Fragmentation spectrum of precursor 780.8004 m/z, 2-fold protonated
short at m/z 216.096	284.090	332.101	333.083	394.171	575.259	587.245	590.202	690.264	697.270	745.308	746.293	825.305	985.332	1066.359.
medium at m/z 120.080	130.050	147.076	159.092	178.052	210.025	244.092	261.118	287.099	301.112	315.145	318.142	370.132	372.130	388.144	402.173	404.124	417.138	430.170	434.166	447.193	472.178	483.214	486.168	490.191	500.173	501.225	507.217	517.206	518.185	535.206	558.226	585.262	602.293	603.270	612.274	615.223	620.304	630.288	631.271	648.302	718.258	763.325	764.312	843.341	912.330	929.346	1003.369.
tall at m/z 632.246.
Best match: AGDWQC(+57.02)PNPGC(+57.02)GNQ
Confidence: 99%
Formula: C62H89N21O23S2 | Calculated monoisotopic mass: 1559.5882 Da | Bonds covered: 9 of 13 | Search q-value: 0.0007 | Protein match: RNA-binding protein EWS (EWSR1, Q01844) | Protein positions: 519-532 | Taxon: Homo sapiens | Cleavage: one end was not made by the enzyme
Assignments: 130.050 (y1-NH3), 147.076 (y1), 159.092 (immonium W), 216.096 (a3), 244.092 (b3), 261.118 (y2), 301.112 (y3-NH3), 315.145 (internal WQ), 318.142 (y3), 332.101 (internal C(+57.02)GN), 372.130 (internal C(+57.02)PN), 402.173 (a4), 430.170 (b4), 558.226 (b5), 590.202 (internal DWQC(+57.02)), 615.223 (y6-NH3), 632.246 (y6), 690.264 (a6), 718.258 (b6), 746.293 (y7), 843.341 (y8), 912.330 (b8-NH3), 929.346 (b8), 1003.369 (y9)

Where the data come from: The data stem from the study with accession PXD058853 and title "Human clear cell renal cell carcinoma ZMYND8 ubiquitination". The sample was sourced from Homo sapiens. Conditions of this sample: strain: HEK293T; material: cell lysate immunoprecipitate; genotype: overexpression of tagged ZMYND8, ubiquitin and SPOP. Peptides were produced with trypsin as the protease. The mass spectrometer was LTQ Orbitrap Elite. Where isotope peaks gave a fragment's charge, it was converted to its singly charged m/z.